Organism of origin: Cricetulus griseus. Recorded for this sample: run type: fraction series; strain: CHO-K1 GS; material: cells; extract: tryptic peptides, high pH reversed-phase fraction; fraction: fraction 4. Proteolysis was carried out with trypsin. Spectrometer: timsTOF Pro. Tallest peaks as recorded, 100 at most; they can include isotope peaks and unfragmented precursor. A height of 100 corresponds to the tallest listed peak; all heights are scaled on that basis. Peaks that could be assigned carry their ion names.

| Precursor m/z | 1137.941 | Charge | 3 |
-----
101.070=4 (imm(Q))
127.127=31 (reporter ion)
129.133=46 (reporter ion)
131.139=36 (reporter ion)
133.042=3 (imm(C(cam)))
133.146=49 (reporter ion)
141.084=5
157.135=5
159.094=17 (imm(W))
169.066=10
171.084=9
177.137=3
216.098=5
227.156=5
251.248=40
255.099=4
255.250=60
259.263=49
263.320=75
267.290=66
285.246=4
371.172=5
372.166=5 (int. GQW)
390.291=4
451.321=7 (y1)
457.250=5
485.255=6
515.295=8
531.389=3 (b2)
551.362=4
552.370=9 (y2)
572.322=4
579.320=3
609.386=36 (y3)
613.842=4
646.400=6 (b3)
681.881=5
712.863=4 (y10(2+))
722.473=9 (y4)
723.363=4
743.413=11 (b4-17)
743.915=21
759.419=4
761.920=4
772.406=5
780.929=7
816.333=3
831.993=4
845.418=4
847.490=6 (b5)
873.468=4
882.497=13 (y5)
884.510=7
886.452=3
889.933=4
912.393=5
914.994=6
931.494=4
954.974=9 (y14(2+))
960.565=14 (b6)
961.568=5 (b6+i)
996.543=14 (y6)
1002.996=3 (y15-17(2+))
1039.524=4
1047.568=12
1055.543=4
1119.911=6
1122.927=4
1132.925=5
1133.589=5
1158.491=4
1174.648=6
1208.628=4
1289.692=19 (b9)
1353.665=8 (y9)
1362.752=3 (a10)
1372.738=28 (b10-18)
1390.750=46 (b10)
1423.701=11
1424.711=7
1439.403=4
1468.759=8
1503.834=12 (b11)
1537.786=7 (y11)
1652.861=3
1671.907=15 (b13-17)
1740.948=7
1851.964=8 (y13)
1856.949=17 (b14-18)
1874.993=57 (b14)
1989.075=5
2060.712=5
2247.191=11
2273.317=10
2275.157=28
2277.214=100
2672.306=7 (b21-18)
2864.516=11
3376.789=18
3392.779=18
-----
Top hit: [TMTpro]-IIDNSISQNTLGQWIADNQNC[Carbamidomethyl]LGTK[TMTpro], fairly high
Modified residues: a TMTpro tag on the N-terminus, carbamidomethylation on C21 and a TMTpro tag on K25; Formula: C134[13C]14H241N37[15N]4O48S; Explained intensity: 42%; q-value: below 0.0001; From protein: Mannose-6-phosphate isomerase (Mpi, G3I837); Organism: Cricetulus griseus; Measured neutral mass: 3410.801 Da